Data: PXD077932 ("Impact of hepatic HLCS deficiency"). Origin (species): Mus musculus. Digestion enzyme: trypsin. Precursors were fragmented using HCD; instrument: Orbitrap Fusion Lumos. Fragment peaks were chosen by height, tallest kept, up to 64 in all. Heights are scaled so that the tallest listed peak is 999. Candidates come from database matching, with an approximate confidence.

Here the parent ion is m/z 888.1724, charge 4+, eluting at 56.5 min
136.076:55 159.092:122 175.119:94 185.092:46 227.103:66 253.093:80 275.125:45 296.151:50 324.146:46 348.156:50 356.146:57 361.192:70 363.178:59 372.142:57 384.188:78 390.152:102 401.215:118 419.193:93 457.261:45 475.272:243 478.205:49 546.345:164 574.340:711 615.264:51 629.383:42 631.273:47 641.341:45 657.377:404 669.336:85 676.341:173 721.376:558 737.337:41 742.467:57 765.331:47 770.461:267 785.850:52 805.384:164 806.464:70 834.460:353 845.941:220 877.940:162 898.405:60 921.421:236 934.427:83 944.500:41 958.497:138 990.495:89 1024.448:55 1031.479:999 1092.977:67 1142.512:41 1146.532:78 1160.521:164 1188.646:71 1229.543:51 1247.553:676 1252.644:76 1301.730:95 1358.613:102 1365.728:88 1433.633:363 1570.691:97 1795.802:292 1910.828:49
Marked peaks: 175.119 (y1 +R) | 401.215 (y3 +PE) | 676.341 (y5 +FQ) | 805.384 (y6 +E) | 934.427 (y7 +E) | 1031.479 (y8 +P) | 1160.521 (y9 +E) | 1247.553 (y10 +S) | 1433.633 (y11 +W) | 1570.691 (y12 +H) | 785.850 (y12++) | 1795.802 (y14 +PQ) | 898.405 (y14++) | 1910.828 (y15 +D) | 1024.448 (y16++ +H) | 1092.977 (y17++ +H) | 1358.613 (y22++) | 475.272 (b3 +(+229.16)-GST) | 574.340 (b4 +V) | 721.376 (b5 +M(+15.99)) | 834.460 (b6 +I) | 1252.644 (b10) | 1365.728 (b11 +L) | 877.940 (b14++ +HHD) | 990.495 (b16++ +PQ) | 384.188 (y3-NH3) | 1142.512 (y9-H2O) | 1229.543 (y10-H2O) | 457.261 (b3-H2O) | 657.377 (b5-CH4SO) | 770.461 (b6-CH4SO) | 1188.646 (b10-CH4SO) | 1301.730 (b11-CH4SO) | 546.345 (a4) | 806.464 (a6) | 185.092 (internal-PS) | 227.103 (internal-EP) | 253.093 (internal-HD) | 275.125 (internal-HH) | 296.151 (internal-HW-CO) | 324.146 (internal-HW) | 348.156 (internal-TVM(+15.99)) | 356.146 (internal-EPE) | 363.178 (internal-PQH) | 390.152 (internal-HHD) | 419.193 (internal-PSYA) | 478.205 (internal-HDPQ) | 631.273 (internal-PEEFQ) | 669.336 (internal-PSYALH) | 765.331 (internal-PQHWSE) | 136.076 (imm. Y) | 159.092 (imm. W)
Putative peptide: (+229.16)-GSTVM(+15.99)IPSYALHHDPQHWSEPEEFQPER (prob. 0.99)
Molecular formula: C155[13C]4H230N41[15N]O49S | Precursor error: -0.5 ppm | Bond coverage: 19 of 27